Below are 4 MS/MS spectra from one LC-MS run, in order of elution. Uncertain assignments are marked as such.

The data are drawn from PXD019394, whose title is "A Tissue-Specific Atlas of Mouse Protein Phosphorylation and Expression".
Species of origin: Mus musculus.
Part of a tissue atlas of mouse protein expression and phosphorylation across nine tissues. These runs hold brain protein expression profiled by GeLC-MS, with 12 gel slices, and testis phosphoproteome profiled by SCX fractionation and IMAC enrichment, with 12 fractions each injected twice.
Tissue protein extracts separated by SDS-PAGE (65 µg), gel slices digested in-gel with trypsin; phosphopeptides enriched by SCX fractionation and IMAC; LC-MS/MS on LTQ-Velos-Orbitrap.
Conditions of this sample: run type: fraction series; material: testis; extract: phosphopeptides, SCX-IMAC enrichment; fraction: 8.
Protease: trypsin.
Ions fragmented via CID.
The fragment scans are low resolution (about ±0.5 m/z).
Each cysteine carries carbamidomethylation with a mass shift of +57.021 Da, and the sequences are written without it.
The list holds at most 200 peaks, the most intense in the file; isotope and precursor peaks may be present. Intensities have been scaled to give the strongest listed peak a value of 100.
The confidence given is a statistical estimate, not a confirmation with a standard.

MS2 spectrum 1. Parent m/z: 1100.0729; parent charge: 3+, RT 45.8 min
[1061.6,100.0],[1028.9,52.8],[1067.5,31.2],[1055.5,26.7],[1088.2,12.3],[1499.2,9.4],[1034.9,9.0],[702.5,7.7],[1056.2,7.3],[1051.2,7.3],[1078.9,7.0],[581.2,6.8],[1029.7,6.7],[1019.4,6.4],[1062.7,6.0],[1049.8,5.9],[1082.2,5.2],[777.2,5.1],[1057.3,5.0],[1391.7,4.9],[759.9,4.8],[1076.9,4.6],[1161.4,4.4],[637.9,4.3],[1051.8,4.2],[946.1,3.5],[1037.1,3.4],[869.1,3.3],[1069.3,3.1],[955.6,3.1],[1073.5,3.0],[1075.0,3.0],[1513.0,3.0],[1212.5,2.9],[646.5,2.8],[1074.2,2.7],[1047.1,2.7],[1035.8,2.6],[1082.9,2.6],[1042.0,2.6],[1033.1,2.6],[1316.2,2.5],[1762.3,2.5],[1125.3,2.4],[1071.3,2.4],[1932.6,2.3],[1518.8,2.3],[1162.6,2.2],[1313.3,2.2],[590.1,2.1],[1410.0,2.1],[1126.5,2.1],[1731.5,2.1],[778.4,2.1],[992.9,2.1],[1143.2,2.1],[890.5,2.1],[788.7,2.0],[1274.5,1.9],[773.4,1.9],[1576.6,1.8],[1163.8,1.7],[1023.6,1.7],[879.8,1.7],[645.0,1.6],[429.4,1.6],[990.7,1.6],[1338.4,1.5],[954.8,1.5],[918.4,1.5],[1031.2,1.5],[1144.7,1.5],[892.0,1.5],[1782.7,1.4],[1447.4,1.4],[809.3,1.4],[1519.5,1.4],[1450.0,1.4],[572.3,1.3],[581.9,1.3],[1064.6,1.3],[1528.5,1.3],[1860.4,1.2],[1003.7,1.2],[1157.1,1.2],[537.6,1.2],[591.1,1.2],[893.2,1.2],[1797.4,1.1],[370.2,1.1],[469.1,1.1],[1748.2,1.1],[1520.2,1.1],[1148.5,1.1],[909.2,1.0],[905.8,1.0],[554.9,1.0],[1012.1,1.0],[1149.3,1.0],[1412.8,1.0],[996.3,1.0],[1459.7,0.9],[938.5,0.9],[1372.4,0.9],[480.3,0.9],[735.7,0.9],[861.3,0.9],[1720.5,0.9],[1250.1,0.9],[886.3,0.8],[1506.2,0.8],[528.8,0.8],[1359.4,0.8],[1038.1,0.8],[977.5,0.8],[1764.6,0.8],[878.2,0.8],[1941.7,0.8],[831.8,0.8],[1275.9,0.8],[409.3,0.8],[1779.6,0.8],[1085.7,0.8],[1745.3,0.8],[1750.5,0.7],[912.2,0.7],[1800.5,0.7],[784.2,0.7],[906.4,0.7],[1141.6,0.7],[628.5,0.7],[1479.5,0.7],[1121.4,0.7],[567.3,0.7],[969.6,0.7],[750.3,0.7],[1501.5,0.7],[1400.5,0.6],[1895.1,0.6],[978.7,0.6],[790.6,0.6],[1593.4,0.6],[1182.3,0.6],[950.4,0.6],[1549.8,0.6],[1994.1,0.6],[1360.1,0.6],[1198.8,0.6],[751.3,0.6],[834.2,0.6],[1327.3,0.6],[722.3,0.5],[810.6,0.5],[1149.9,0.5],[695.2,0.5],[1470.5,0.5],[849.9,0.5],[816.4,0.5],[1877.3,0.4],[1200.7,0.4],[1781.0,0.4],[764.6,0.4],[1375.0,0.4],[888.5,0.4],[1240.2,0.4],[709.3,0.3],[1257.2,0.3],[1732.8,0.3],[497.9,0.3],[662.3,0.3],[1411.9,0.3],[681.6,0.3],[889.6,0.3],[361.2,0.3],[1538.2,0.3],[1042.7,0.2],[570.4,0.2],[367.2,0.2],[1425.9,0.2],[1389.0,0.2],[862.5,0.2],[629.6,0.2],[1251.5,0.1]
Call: ELSGSCDHQEGMS[Phospho]S[Phospho]DDELSPAEMTNFHK [70%]; ELS[Phospho]GS[Phospho]CDHQEGMSSDDELSPAEMTNFHK [5%]
Identified fragments under the best match:
| m/z | ion |
|---|---|
| 646.5 | y5 |
| 777.2 | y6 |
| 637.9 | y11^2+ |
| 702.5 | y12^2+ |
| 1518.8 | y13 |
| 759.9 | y13^2+ |
| 1049.8 | y17^2+ |
| 1029.7 | y18-H3PO4^2+ |
| 1212.5 | b22-H3PO4^2+ |
| 1499.2 | b26-H2O^2+ |
| 1067.5 | parent-H3PO4^3+ |
| 778.4 | y6 iso1 |

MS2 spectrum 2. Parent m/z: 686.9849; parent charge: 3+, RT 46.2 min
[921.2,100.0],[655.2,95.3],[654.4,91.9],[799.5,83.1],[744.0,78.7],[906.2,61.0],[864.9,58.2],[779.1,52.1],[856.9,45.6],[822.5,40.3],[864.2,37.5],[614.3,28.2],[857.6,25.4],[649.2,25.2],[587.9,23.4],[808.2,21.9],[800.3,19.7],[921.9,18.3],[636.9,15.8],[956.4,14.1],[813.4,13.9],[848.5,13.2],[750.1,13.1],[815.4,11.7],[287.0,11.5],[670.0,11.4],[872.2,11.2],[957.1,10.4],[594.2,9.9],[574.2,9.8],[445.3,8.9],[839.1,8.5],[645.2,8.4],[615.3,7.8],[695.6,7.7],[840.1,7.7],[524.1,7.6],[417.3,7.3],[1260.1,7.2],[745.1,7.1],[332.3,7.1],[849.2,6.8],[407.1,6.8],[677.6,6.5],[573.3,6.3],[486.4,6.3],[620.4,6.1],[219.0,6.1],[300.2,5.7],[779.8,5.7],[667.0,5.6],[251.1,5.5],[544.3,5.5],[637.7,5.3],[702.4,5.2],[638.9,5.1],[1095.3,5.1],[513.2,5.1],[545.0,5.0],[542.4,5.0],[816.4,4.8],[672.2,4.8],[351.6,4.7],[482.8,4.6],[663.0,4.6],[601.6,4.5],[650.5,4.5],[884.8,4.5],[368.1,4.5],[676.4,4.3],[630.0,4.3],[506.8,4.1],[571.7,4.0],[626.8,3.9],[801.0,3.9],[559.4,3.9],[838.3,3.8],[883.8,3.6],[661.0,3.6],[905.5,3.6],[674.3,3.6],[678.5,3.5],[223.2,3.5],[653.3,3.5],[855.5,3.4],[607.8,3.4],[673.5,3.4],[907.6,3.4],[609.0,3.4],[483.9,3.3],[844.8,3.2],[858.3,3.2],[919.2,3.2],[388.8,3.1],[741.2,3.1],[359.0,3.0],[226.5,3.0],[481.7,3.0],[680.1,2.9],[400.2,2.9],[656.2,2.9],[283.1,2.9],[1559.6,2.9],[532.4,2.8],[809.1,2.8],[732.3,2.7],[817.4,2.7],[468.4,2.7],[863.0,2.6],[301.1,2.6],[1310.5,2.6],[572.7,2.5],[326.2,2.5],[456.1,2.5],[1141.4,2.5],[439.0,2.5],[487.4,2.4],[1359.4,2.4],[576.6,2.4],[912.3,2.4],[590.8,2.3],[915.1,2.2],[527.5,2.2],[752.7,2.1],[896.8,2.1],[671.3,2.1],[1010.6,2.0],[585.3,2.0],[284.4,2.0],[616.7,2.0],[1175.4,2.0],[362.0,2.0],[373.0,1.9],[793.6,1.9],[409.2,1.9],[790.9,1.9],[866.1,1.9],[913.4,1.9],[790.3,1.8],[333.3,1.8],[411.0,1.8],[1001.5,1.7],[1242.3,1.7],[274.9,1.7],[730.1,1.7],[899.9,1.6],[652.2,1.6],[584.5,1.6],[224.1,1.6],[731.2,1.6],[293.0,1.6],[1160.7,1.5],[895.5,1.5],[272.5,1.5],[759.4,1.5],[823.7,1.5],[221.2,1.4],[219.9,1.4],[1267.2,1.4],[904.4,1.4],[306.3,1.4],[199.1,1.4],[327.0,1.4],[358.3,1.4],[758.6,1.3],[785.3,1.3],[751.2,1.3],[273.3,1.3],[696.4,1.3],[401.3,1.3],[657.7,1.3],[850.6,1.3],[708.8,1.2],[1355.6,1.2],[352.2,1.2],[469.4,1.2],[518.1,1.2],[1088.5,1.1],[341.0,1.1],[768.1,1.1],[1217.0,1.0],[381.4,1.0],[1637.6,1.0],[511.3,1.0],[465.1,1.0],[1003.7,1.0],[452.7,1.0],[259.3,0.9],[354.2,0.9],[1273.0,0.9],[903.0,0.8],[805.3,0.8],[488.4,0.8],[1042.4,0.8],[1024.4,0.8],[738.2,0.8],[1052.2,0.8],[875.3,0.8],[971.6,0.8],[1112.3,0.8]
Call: FALLQVDSGS[Phospho]GSDSEPGKGK [70%]; FALLQVDS[Phospho]GSGSDSEPGKGK [15%]; FALLQVDSGSGS[Phospho]DSEPGKGK [10%]
Identified fragments under the best match:
| m/z | ion |
|---|---|
| 486.4 | y5 |
| 702.4 | y7 |
| 636.9 | y13^2+ |
| 744.0 | y15^2+ |
| 808.2 | y16^2+ |
| 921.2 | y18^2+ |
| 614.3 | y18^3+ |
| 956.4 | y19^2+ |
| 219.0 | b2 |
| 445.3 | b4 |
| 573.3 | b5 |
| 957.1 | b19^2+ |
| 587.9 | y13-H3PO4^2+ |
| 645.2 | y14-H3PO4^2+ |
| 872.2 | y18-H3PO4^2+ |
| 857.6 | b8-NH3 |
| 815.4 | b17-H3PO4^2+ or y17-H3PO4^2+ |
| 864.2 | b17^2+ or y17^2+ |
| 654.4 | parent-H3PO4^3+ |
| 487.4 | y5 iso1 |

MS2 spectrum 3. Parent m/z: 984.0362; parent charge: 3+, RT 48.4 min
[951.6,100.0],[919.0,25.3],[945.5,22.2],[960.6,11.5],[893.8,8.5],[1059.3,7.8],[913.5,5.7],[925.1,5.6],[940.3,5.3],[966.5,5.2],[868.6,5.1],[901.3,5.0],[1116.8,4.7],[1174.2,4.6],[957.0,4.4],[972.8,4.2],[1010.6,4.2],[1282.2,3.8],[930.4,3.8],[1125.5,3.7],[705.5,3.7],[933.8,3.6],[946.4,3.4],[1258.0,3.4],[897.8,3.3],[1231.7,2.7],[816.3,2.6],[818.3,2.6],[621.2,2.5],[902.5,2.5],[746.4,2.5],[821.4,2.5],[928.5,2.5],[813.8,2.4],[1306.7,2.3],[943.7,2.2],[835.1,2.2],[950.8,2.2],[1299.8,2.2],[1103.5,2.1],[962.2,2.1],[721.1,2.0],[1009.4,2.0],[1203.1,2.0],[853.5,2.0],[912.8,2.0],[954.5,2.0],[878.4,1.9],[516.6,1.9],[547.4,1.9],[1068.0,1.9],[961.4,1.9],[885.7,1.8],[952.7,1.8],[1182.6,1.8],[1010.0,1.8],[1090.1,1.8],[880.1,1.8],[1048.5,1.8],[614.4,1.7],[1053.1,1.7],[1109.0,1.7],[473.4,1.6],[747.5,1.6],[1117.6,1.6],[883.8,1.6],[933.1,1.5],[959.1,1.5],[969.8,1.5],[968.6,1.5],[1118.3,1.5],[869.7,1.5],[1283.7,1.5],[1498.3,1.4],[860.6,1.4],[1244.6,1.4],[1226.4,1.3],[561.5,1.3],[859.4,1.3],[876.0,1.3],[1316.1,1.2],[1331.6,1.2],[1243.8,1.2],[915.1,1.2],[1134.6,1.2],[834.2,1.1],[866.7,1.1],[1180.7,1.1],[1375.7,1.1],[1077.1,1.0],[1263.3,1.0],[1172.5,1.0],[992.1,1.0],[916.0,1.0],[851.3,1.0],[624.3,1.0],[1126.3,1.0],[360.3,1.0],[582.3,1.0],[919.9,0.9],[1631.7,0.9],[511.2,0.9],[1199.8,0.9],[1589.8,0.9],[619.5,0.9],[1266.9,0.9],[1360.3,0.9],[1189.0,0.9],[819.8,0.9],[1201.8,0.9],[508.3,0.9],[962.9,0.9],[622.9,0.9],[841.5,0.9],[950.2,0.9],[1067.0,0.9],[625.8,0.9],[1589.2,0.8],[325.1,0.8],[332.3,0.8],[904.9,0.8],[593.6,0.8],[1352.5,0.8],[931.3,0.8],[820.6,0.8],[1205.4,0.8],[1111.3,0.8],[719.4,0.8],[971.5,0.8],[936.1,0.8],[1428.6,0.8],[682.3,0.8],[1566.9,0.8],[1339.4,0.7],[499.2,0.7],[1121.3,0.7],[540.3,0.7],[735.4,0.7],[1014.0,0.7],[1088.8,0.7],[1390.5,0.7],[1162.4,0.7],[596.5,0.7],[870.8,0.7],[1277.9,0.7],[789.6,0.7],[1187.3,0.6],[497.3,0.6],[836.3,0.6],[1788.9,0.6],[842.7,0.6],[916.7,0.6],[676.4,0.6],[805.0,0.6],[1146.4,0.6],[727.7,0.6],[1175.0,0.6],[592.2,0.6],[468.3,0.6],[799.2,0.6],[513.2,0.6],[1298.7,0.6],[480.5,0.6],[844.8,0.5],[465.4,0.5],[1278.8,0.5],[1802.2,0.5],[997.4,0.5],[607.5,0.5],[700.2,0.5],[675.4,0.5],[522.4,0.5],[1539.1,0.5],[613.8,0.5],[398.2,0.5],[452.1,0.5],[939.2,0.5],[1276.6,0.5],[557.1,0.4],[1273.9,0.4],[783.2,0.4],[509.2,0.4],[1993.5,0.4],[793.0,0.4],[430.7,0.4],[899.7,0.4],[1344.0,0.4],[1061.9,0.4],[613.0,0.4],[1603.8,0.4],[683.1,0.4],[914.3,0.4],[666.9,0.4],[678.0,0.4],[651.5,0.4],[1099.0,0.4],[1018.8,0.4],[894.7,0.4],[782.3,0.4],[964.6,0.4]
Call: SS[Phospho]M[Oxidation]SDDDVDS[Phospho]EDELKMMIAKEENR [45%]; S[Phospho]SM[Oxidation]SDDDVDS[Phospho]EDELKMMIAKEENR [30%]; SSM[Oxidation]S[Phospho]DDDVDS[Phospho]EDELKMMIAKEENR [20%]
Identified fragments under the best match:
| m/z | ion |
|---|---|
| 868.6 | y14^2+ |
| 1059.3 | y17^2+ |
| 1116.8 | y18^2+ |
| 1174.2 | y19^2+ |
| 960.6 | y16-H3PO4^2+ |
| 1299.8 | y22-H3PO4^2+ |
| 621.2 | b6-H3PO4 |
| 816.3 | b7-H2O |
| 835.1 | b8-H3PO4 |
| 1258.0 | b21-H2O^2+ |
| 951.6 | parent-H3PO4^3+ |

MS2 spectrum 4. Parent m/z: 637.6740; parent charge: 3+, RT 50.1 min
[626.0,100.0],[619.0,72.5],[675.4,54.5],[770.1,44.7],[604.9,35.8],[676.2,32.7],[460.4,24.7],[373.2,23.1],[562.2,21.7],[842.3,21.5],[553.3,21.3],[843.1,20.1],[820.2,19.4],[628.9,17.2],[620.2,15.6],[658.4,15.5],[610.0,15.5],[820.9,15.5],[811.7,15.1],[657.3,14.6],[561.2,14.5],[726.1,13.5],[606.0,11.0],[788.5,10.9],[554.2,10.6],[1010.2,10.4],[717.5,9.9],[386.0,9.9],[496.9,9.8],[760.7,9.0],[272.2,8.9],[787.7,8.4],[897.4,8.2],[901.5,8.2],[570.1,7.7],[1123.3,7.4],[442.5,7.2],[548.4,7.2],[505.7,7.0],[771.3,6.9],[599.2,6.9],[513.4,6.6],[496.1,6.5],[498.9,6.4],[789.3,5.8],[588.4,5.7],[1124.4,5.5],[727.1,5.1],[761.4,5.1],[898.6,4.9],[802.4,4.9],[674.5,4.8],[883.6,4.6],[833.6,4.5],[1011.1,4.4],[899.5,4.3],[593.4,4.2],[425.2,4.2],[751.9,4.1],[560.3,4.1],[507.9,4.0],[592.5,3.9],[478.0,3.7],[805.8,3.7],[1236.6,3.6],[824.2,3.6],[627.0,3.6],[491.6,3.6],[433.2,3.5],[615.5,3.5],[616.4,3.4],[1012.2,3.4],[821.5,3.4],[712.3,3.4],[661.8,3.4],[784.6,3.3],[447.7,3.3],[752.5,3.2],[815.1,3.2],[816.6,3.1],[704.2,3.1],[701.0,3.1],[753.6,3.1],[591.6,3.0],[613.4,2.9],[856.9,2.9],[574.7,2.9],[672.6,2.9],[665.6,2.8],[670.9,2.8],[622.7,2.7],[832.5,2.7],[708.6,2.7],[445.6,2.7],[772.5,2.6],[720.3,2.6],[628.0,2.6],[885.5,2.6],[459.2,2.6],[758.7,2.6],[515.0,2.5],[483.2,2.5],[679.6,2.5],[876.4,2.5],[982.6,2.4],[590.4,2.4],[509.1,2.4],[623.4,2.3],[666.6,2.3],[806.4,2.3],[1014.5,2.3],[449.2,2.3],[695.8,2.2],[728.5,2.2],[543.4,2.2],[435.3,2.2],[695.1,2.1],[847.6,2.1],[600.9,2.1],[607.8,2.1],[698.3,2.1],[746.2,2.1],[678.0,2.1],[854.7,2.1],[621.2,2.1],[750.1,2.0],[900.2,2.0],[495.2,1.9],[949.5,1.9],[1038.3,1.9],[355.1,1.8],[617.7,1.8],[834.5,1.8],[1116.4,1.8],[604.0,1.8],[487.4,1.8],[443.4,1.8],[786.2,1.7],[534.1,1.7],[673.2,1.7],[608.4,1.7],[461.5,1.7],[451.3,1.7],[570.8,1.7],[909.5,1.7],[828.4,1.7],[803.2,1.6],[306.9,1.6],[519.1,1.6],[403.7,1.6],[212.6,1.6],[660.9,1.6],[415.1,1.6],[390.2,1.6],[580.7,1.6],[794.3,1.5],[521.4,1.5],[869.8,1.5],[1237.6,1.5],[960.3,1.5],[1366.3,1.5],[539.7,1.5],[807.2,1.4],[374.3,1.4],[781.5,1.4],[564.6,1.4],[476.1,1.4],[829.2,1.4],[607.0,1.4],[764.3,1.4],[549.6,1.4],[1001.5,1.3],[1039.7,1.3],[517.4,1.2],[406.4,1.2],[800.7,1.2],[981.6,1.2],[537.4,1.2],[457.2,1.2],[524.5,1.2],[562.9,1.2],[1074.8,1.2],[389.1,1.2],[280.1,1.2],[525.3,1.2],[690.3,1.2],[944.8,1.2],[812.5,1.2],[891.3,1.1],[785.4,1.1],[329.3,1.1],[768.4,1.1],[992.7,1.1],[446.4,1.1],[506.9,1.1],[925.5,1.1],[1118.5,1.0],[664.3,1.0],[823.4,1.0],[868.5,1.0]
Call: YTVRS[Phospho]PILLINTSTPR [90%]; YT[Phospho]VRSPILLINTSTPR [10%]
Theoretical neutral mass: 1910.0027 Da
Identified fragments under the best match:
| m/z | ion |
|---|---|
| 272.2 | y2 |
| 373.2 | y3 |
| 460.4 | y4 |
| 561.2 | y5 |
| 675.4 | y6 |
| 788.5 | y7 |
| 901.5 | y8 |
| 897.4 | b7 |
| 562.2 | b9^2+ |
| 619.0 | b10^2+ |
| 770.1 | b13^2+ |
| 820.9 | b14^2+ |
| 657.3 | y6-H2O |
| 658.4 | y6-NH3 |
| 496.9 | b8-H2O^2+ |
| 513.4 | b9-H3PO4^2+ |
| 553.3 | b9-H2O^2+ |
| 570.1 | b10-H3PO4^2+ |
| 610.0 | b10-H2O^2+ |
| 717.5 | b12-H2O^2+ |
| 811.7 | b14-H2O^2+ |
| 820.2 | b15-H3PO4^2+ |
| 604.9 | parent-H3PO4^3+ |
| 374.3 | y3 iso1 |
| 461.5 | y4 iso1 |